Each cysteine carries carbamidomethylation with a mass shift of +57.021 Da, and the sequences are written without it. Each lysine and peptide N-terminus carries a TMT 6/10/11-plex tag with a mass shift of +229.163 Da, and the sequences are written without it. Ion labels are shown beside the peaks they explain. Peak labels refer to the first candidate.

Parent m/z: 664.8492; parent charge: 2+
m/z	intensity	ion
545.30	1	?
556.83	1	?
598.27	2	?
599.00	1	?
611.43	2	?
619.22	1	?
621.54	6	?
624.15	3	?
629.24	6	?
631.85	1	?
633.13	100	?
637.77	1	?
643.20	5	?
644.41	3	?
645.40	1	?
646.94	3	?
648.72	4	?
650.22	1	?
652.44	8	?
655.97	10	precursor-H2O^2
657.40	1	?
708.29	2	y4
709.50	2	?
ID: EFDNM(+15.99)AK
How sure: toss-up
Other possibilities: none in contention
Precursor neutral mass: 1327.684 Da

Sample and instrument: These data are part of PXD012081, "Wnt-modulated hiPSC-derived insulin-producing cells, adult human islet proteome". In terms of species, the sample is from Homo sapiens. Conditions of this sample: run type: fraction series; material: hiPSC-derived pancreatic endocrine cells and adult pancreatic islets (mixed in TMT pool); extract: basic pH reversed-phase peptide fraction. Protease used: trypsin. The spectra come from Orbitrap Fusion, and fragmentation was by CID. Low-resolution MS/MS; allow 0.5 m/z on fragment masses.